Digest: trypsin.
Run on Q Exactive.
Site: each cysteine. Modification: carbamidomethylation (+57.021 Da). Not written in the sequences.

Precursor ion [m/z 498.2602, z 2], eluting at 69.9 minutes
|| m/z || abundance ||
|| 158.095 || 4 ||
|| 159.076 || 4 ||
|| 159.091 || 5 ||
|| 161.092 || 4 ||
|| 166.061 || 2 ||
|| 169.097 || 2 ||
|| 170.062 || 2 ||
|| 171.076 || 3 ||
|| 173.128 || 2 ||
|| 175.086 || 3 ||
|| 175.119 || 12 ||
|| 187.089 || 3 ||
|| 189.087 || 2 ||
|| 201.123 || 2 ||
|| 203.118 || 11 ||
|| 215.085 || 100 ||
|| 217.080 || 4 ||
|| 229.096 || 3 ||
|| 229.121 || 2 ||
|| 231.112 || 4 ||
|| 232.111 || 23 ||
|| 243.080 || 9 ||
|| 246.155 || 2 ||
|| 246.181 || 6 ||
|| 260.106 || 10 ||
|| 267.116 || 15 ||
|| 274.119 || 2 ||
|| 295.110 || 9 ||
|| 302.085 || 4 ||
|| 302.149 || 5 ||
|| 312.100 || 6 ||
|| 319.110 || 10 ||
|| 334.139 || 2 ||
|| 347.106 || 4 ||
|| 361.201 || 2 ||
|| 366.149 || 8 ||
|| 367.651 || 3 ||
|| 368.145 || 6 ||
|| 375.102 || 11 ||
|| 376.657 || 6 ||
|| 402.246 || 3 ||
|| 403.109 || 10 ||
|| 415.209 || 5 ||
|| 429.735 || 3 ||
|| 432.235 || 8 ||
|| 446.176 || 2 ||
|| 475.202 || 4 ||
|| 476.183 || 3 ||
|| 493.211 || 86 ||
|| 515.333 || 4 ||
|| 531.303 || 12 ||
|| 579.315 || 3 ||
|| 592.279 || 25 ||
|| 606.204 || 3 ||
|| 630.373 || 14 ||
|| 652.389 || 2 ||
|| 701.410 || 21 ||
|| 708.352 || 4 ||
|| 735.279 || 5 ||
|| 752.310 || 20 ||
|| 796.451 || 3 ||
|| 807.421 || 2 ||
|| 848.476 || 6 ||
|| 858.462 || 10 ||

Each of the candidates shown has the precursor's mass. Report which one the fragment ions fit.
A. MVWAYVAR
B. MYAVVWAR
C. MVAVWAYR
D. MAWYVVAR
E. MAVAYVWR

Answer B: MYAVVWAR. Matches (b and y ions) = 4 for A, 8 for B, 3 for C, 2 for D and 3 for E.

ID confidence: near certain
Peak labels: 158.095 y1-NH3+, 159.091 immonium W, 175.119 y1+, 246.155 y2+, 267.116 a2+, 295.110 b2+, 366.149 b3+, 415.209 y3-NH3+, 432.235 y3+, 531.303 y4+, 630.373 y5+, 701.410 y6+